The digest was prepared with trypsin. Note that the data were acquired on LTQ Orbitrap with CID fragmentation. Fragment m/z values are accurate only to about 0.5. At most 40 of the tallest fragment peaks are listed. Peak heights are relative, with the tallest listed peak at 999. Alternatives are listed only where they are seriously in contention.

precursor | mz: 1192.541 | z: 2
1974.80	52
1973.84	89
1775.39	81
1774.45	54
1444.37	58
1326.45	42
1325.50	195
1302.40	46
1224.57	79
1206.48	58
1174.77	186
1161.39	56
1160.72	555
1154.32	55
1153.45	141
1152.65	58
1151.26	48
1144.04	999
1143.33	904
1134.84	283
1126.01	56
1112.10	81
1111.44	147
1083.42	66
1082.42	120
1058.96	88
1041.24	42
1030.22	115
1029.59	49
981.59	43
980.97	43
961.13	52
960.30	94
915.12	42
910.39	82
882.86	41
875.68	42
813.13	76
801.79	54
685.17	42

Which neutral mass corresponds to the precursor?
Computed: 2383.067 Da. Method: (m/z − 1.00728) × 2.

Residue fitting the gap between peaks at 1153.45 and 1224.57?
Here the gap is 71.12, a match for alanine (A) with its residue mass of 71.04.

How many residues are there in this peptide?
A total of 23 residues.

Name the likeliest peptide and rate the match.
{"[Gln->pyro-Glu]-QVDTEEAGM[Oxidation]VTAATASNVKAS[Phospho]PK": 0.90, "[Gln->pyro-Glu]-QVDTEEAGM[Oxidation]VTAATAS[Phospho]NVKASPK": 0.10}

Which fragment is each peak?
685.17: b(6); 813.13: b(8); 910.39: y(8); 915.12: y(18)²⁺; 960.30: b(9); 961.13: b(9) iso1; 980.97: y(20)-H3PO4²⁺; 1030.22: y(20)²⁺; 1041.24: b(10)-H2O; 1082.42: y(10); 1083.42: y(10) iso1; 1144.04: prec-H3PO4²⁺; 1153.45: y(11); 1154.32: y(11) iso1; 1206.48: y(12)-H2O; 1224.57: y(12); 1302.40: b(13); 1325.50: y(13); 1326.45: y(13) iso1; 1973.84: b(20); 1974.80: b(20) iso1

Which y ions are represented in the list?
y8, y10, y11, y12, y13, y18 and y20.

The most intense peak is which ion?
m/z 1144.04: prec-H3PO4²⁺, the whole peptide after loss of phosphoric acid.

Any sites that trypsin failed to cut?
1 missed: after K19.

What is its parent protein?
PC4 and SFRS1-interacting protein (Psip1, Q99JF8), residues 156 to 178.